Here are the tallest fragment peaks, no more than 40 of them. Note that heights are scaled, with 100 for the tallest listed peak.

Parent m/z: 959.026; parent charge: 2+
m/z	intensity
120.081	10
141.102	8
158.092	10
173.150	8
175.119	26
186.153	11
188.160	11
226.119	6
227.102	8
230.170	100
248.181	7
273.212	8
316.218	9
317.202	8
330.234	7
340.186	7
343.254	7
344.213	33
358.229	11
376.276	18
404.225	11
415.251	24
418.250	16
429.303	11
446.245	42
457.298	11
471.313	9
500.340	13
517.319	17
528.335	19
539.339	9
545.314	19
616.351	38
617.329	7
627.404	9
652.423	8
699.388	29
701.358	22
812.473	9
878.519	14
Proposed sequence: (+229.16)-SEVAM(+15.99)LYPELYK(+229.16)
Probability correct: 99%
Close rivals: none
Modifications: a TMT 6/10/11-plex tag on the N-terminus, oxidation on M5 and a TMT 6/10/11-plex tag on K12
Bonds covered: 8 of 11
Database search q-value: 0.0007
Observed mass: 1916.037 Da
Peak assignments: 376.276 = y1+, 539.339 = y2+, 652.423 = y3+, 878.519 = y5+, 317.202 = b1+, 446.245 = b2+, 545.314 = b3+, 616.351 = b4+, 699.388 = b5-CH4SO+, 812.473 = b6-CH4SO+, 418.250 = a2+, 517.319 = a3+, 340.186 = int(PEL), 230.170 = cleaved tag

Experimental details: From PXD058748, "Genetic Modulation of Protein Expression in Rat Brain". Taxon: Rattus norvegicus. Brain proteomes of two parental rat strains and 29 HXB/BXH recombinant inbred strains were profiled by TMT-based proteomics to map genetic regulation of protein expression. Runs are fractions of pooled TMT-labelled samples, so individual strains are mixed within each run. Conditions of this sample: material: whole brain. Proteolysis was carried out with trypsin. Instrument = Orbitrap Fusion; fragmentation = HCD.